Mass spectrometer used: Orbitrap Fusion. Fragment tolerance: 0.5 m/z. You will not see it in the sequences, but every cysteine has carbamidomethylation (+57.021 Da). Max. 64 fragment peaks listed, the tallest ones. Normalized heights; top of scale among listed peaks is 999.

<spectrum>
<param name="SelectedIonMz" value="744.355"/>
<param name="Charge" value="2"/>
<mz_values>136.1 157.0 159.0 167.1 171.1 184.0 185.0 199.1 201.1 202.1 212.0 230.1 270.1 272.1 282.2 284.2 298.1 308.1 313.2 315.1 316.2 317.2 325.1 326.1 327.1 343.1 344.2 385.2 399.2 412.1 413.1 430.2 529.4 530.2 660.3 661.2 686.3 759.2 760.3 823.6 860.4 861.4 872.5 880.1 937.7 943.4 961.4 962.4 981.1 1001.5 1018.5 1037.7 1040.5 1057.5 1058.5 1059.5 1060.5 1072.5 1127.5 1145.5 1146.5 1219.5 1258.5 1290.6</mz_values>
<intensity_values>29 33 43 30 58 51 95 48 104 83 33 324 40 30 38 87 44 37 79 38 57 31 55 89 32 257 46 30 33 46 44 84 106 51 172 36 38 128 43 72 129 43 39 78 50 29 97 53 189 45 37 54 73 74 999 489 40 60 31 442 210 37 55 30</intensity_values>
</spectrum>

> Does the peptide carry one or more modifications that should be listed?
Yes. Mods: a heavy SILAC label on R14.

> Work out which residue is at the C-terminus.
Arginine, written R.

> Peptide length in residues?
Length: 14 residues.

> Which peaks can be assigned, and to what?
185.0 [y1] | 313.2 [y3] | 529.4 [y5] | 660.3 [y6] | 759.2 [y7] | 860.4 [y8] | 961.4 [y9] | 1058.5 [y10] | 1145.5 [y11] | 1258.5 [y12] | 230.1 [b2] | 343.1 [b3] | 430.2 [b4] | 167.1 [y1-H2O] | 943.4 [y9-H2O] | 1040.5 [y10-H2O] | 1127.5 [y11-H2O] | 212.0 [b2-H2O] | 325.1 [b3-H2O] | 326.1 [b3-NH3] | 412.1 [b4-H2O] | 315.1 [a3] | 1018.5 [a10] | 530.2 [y5 13C] | 661.2 [y6 13C] | 760.3 [y7 13C] | 861.4 [y8 13C] | 962.4 [y9 13C] | 1059.5 [y10 13C] | 1146.5 [y11 13C]

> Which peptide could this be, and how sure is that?
NDLSPTTVMSEGAR[+10.0083] (very strong, 99%)

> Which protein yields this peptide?
Flavin reductase (NADPH) (BLVRB, P30043), residues 79 to 92.

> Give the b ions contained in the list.
b2, b3 and b4.

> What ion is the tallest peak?
Assignment for m/z 1058.5: y10, i.e. the last 10 residues (PTTVMSEGAR), charge 1+.

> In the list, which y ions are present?
y1, y3, y5, y6, y7, y8, y9, y10, y11 and y12.